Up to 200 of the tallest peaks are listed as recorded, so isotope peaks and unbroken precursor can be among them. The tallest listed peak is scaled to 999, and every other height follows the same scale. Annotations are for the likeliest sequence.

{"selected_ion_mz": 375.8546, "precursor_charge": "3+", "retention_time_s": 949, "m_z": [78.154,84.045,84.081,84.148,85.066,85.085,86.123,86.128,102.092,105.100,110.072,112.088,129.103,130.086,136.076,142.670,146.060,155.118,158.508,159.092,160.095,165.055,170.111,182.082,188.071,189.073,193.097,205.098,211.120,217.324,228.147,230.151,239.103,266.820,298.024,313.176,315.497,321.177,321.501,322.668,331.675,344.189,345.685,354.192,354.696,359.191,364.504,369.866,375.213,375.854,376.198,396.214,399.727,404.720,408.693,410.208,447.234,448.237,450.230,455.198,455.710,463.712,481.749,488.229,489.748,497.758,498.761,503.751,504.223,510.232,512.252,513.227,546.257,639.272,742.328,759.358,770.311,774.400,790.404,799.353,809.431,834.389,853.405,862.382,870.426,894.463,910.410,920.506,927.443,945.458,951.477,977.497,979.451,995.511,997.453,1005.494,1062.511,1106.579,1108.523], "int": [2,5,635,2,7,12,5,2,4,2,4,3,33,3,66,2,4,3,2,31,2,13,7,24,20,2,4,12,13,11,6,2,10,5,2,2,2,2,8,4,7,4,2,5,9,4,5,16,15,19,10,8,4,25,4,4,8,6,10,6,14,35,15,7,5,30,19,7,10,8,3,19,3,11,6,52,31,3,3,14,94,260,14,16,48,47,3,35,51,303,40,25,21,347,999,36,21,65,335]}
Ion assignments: 84.045 Imm-E-H2O, 84.081 Imm-K-NH3, 85.085 Imm-K-NH3 isotope, 112.088 Imm-R-NH3, 136.076 Imm-Y, 170.111 b3-NH3++, 182.082 y1, 239.103 y2, 375.854 prec+++, 455.198 y7-NH3++, 463.712 y7++, 488.229 internal-ARME, 510.232 y4, 639.272 y5, 770.311 y6, 870.426 b7-NH3, 927.443 b8-NH3, 979.451 y8-H2O, 997.453 y8
Candidate sequences:
1) KARMERDGY, very strong, 99%
Elemental formula: C46H76N16O15S; Theoretical neutral mass: 1124.5397 Da; Backbone bonds with an ion: 7 of 8

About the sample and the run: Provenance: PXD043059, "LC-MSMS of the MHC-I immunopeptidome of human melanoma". Organism of origin: Homo sapiens. The sample: extract: MHC class I immunoprecipitated peptides. These peptides were analyzed without prior protease digestion. MS used: orbitrap.